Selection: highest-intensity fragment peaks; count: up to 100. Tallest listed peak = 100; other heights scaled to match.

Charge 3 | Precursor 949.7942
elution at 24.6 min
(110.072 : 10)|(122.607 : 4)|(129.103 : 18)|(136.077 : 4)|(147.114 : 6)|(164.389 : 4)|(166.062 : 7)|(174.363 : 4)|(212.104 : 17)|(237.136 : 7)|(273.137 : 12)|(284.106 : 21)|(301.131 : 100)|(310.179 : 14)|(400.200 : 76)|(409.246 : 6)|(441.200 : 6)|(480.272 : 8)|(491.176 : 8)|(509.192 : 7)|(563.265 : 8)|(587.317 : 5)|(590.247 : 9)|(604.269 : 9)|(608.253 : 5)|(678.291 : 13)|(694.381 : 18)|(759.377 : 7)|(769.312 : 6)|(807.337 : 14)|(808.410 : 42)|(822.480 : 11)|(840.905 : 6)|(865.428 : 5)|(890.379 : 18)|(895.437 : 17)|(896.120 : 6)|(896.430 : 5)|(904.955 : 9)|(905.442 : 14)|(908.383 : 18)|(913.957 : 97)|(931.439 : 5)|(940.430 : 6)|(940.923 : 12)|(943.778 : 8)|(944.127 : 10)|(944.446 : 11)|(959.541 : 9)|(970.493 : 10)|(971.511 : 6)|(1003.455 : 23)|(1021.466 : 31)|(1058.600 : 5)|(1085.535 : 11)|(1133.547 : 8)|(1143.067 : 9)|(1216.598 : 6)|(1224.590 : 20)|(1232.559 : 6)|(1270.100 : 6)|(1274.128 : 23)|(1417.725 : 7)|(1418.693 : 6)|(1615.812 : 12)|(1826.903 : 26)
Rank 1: YHVYDETIPNPTDEN[Deamidated]VHKGVEVYK, highly likely
PTMs: deamidation on N15
Bond coverage: 18 of 23
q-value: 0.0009
Protein: L-threonine dehydrogenase (C3Y92_00550, A0A4P6HFU0)
Protein positions: 66-89
Stretches of unproven order: P11-E14, G19-E21
What each peak is: y_1 147.114; y_2 310.179; y_3 409.246; y_6 694.381; y_7 822.480; y_8 959.541; y_8 2+ 480.272; y_9 1058.600; y_10 2+ 587.317; y_14 1615.812; y_14 2+ 808.410; y_15 2+ 865.428; y_16 1826.903; y_16 2+ 913.957; y_17 2+ 970.493; y_19 2+ 1085.535; y_20 2+ 1143.067; y_21 2+ 1224.590; y_22 2+ 1274.128; y_23 3+ 895.437; b_2 301.131; b_3 400.200; b_4 563.265; b_5 678.291; b_6 807.337; b_7 908.383; b_8 1021.466; b_10 1232.559; y_1-H2O 129.103; y_16-H2O 2+ 904.955; y_16-NH3 2+ 905.442; b_7-H2O 890.379; b_8-H2O 1003.455; a_2 273.137; prec-H2O 3+ 943.778; prec-NH3 3+ 944.127; int(PN) 212.104; int(HV) 237.136; int(YDET) 509.192; immonium H 110.072; immonium Y 136.077

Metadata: The sample: material: cells; genotype: wild type; treatment: electron donor: methanol; dose: 20 mM; medium: sulfate basal medium with cobalt and vitamin B12; time: mid-exponential phase. The proteins were cleaved with trypsin. Note that the data were acquired on Orbitrap Exploris 480 with HCD fragmentation.